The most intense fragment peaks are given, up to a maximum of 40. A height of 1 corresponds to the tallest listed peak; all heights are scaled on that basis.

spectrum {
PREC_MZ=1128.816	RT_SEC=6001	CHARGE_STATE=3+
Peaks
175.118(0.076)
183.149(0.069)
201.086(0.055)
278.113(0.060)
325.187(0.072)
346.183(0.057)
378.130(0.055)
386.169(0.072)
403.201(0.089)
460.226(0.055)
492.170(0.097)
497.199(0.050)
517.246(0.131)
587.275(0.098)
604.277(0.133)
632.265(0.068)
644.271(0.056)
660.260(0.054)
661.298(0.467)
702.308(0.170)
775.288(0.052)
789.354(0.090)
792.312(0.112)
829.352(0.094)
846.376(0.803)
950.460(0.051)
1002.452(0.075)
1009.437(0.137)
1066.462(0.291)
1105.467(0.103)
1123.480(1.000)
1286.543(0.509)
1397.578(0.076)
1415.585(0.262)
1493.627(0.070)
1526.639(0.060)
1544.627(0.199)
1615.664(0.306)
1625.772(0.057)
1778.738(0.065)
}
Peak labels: y1 +R (175.118) | y4 +GGG (346.183) | y5 +G (403.201) | y6 +G (460.226) | y7 +G (517.246) | y8 +S (604.277) | y9 +G (661.298) | y10 +Q (789.354) | y11 +G (846.376) | y12 +Y (1009.437) | y13 +G (1066.462) | y14 +G (1123.480) | y15 +Y (1286.543) | y16 +E (1415.585) | y17 +E (1544.627) | y18 +A (1615.664) | y19 +Y (1778.738) | b4 (386.169) | b7 +QYD (792.312) | b9 +PI (1002.452) | b13 (1493.627) | y9-NH3 (644.271) | y11-NH3 (829.352) | y14-H2O (1105.467) | y16-H2O (1397.578) | b5-NH3 (497.199) | b6-NH3 (660.260) | b7-NH3 (775.288) | internal AE (201.086) | internal YGG (278.113) | internal PIN (325.187) | internal FDD (378.130) | internal NFDD (492.170) | internal PINFD (587.275) | internal PINFDD (702.308)
Call: GVDNQYDPINFDDLYAEEYGGYGQGSGGGGGGR (confidence 99%)
Modifications: none | Theoretical neutral mass: 3383.4239 Da | Matched intensity: 95% | Neutral mass: 3383.426 Da | Residues whose order the peaks leave open: G1-N4, Q5-D7, P8-I9, N10-D13

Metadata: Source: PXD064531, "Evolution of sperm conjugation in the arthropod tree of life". Conditions of this sample: organism: Cuerna striata; material: spermatostyles (pooled from several males); extract: SDS-PAGE gel slice, in-gel tryptic digest; fraction: gel slice 3. Protease for the digest: trypsin. Which instrument? Orbitrap Fusion Lumos.